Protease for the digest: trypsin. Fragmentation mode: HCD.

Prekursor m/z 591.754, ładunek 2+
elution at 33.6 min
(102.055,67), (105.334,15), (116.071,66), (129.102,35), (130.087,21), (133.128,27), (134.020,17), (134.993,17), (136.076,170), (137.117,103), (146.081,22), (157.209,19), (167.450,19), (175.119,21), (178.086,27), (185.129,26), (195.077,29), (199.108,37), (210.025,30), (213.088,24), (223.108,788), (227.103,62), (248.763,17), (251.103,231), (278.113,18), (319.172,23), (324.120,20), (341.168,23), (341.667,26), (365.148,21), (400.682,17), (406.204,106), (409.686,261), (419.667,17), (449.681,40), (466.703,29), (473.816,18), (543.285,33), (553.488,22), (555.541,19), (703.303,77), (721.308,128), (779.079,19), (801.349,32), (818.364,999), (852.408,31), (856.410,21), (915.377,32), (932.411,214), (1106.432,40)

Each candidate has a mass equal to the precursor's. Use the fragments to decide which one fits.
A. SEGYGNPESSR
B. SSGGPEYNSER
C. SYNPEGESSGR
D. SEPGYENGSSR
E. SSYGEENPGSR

C - SYNPEGESSGR.

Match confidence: very strong, 99%
Peak annotations: 818.364 = y8, 223.108 = a2, 409.686 = y8++, 251.103 = b2, 932.411 = y9, 136.076 = imm(Y), 721.308 = y7, 406.204 = y4, 703.303 = y7-H2O, 102.055 = imm(E), 227.103 = int PE, 199.108 = int PE-CO, 915.377 = y9-NH3, 466.703 = y9++, 319.172 = y3, 365.148 = b3, 175.119 = y1, 278.113 = int YN, 400.682 = y8-H2O++